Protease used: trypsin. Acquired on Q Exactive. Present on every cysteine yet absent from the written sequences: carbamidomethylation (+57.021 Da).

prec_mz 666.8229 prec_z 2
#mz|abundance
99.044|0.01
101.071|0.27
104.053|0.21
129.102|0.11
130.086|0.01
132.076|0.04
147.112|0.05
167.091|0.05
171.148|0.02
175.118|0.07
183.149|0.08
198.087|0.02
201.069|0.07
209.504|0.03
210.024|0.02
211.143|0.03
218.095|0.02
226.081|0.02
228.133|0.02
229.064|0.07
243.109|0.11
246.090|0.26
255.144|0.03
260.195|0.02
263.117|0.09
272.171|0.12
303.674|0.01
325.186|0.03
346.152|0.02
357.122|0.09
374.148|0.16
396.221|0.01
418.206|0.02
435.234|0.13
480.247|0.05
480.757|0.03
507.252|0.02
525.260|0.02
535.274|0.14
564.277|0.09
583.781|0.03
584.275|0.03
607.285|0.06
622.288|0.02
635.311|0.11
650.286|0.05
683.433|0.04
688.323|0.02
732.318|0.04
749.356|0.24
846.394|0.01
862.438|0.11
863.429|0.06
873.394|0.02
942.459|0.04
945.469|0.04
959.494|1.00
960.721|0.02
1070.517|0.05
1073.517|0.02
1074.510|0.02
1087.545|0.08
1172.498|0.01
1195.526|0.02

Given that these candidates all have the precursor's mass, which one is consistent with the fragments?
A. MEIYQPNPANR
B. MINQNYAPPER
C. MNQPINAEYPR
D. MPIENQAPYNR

C; MNQPINAEYPR.

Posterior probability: 0.99
Annotation:
| m/z | ion |
|---|---|
| 175.118 | y1 |
| 272.171 | y2 |
| 435.234 | y3 |
| 564.277 | y4 |
| 635.311 | y5 |
| 749.356 | y6 |
| 862.438 | y7 |
| 959.494 | y8 |
| 480.247 | y8^2 |
| 1087.545 | y9 |
| 246.090 | b2 |
| 374.148 | b3 |
| 255.144 | y2-NH3 |
| 418.206 | y3-NH3 |
| 942.459 | y8-NH3 |
| 1070.517 | y9-NH3 |
| 535.274 | y9-H2O^2 |
| 229.064 | b2-NH3 |
| 357.122 | b3-NH3 |
| 218.095 | a2 |
| 346.152 | a3 |
| 183.149 | int(PI-CO) |
| 211.143 | int(PI) |
| 228.133 | int(IN) |
| 243.109 | int(NQ) |
| 325.186 | int(PIN) |
| 396.221 | int(PINA) |
| 688.323 | int(PINAEY) |
| 101.071 | imm. Q |
| 104.053 | imm. M |